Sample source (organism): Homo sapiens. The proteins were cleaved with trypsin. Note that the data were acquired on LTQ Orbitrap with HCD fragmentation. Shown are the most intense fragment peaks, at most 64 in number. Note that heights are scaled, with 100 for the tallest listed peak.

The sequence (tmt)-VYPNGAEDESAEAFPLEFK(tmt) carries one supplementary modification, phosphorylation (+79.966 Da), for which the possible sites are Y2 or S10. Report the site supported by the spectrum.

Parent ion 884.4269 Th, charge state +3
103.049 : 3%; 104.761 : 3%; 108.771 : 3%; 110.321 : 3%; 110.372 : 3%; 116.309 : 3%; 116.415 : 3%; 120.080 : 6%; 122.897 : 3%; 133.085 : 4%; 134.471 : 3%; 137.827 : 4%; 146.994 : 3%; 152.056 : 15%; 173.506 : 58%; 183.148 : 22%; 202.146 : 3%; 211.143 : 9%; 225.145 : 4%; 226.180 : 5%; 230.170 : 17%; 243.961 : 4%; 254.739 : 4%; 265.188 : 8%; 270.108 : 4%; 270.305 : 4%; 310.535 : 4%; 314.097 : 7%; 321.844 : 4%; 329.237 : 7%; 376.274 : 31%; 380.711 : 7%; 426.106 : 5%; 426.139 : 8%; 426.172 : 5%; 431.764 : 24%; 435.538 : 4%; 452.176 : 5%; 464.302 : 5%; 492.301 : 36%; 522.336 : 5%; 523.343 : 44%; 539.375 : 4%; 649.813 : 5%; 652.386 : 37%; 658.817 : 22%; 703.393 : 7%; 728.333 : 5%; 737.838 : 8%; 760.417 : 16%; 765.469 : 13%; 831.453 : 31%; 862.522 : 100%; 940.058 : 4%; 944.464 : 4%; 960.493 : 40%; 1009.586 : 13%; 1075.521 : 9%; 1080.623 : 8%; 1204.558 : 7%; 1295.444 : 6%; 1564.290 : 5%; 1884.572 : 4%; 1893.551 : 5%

The modified residue is S10: (tmt)-VYPNGAEDES(ph)AEAFPLEFK(tmt). For b2 at 492.301, b6 at 831.453 and b7 at 960.493, S10 gives a match and placement on Y2 gives none.

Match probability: 0.99
Assignments:
120.080,imm F
183.148,PL-CO internal
211.143,PL internal
230.170,tag ion
329.237,b1
376.274,y1
431.764,y5^2
464.302,a2
492.301,b2
523.343,y2
652.386,y3
703.393,b4
760.417,b5
765.469,y4
831.453,b6
862.522,y5
960.493,b7
1009.586,y6
1075.521,b8
1080.623,y7
1204.558,b9